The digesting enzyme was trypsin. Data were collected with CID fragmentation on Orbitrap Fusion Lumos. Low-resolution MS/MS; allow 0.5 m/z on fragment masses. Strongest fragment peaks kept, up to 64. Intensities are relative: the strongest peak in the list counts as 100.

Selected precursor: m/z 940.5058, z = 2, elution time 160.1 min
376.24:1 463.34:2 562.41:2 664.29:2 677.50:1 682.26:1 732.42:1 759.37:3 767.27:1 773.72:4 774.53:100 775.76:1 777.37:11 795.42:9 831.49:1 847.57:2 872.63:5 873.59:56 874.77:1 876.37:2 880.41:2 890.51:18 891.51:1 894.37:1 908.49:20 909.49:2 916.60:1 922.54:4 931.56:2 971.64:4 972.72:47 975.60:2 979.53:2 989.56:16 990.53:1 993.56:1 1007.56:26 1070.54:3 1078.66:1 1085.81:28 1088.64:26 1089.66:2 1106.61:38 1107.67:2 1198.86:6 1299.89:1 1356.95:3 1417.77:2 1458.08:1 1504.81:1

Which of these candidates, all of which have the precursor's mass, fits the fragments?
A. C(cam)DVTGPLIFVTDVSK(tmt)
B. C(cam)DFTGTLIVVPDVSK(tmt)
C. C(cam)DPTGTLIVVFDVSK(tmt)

Answer: B
Matched b and y fragment ions: 6 for A, 19 for B and 6 for C.

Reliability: very high
Assigned peaks:
* 463.34 = y2
* 562.41 = y3
* 664.29 = b6-H2O
* 677.50 = y4
* 774.53 = y5
* 777.37 = b7-H2O
* 795.42 = b7
* 873.59 = y6
* 874.77 = y6 13C
* 890.51 = b8-H2O
* 891.51 = b8-H2O 13C
* 908.49 = b8
* 909.49 = b8 13C
* 972.72 = y7
* 989.56 = b9-H2O
* 990.53 = b9-H2O 13C
* 1007.56 = b9
* 1085.81 = y8
* 1088.64 = b10-H2O
* 1089.66 = b10-H2O 13C
* 1106.61 = b10
* 1107.67 = b10 13C
* 1198.86 = y9
* 1356.95 = y11
* 1417.77 = b13
* 1504.81 = b14